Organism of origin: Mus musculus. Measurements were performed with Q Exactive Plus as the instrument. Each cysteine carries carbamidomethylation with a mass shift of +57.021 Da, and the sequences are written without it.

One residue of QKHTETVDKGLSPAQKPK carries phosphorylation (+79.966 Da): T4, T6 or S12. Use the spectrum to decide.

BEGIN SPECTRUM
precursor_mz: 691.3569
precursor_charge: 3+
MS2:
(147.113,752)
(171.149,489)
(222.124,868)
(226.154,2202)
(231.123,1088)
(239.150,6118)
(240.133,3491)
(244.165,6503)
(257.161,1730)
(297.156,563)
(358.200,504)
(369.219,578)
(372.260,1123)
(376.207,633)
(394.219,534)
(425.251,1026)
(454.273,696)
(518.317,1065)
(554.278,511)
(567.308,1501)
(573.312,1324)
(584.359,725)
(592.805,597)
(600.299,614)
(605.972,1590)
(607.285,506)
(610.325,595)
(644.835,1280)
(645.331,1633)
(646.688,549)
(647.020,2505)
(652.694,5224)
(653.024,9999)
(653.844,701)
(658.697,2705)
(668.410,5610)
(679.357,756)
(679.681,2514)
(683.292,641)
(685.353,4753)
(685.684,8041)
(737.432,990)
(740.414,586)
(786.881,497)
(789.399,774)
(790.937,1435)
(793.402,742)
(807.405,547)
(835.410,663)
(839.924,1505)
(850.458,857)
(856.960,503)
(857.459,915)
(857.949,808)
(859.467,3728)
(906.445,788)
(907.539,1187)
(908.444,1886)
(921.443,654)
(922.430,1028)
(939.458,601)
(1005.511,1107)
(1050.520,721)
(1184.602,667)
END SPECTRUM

There is a fit between y10++ at 567.308, y7+ at 835.410 and y9+ at 1005.511 and S12, and none between y10++ at 567.308, y7+ at 835.410 and y9+ at 1005.511 and T6. Ion evidence (y10++ at 567.308, y14++ at 789.399 and y9+ at 1005.511) fits S12, not T4. Position of the modification: S12. Written out: QKHTETVDKGLS(ph)PAQKPK.

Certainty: 0.99
Peak assignments:
y1+ 147.113
y2+ 244.165
y3+ 372.260
y6+ 668.410
y7+ 835.410
y9+ 1005.511
y10++ 567.308
y14++ 789.399
y15++ 839.924
y16++ 908.444
y16+++ 605.972
b2+ 257.161
b3+ 394.219
b8+ 939.458
b14++ 786.881
y2-H2O+ 226.154
y7-H3PO4+ 737.432
y7-H3PO4++ 369.219
y9-H3PO4+ 907.539
y9-H3PO4++ 454.273
y10-H3PO4++ 518.317
y14-H3PO4++ 740.414
y15-H3PO4++ 790.937
y16-H3PO4++ 859.467
b2-H2O+ 239.150
b2-NH3+ 240.133
b3-H2O+ 376.207
b5-NH3+ 607.285
b7-NH3+ 807.405
b8-H2O+ 921.443
b8-NH3+ 922.430
b9-NH3+ 1050.520
b10-NH3++ 554.278
b11-H2O++ 610.325
b12-H3PO4++ 653.844
b16-NH3++ 906.445
parent-H3PO4+++ 658.697
parent-H2O+++ 685.353
parent-NH3+++ 685.684
int. PAQ 297.156
int. PAQK 425.251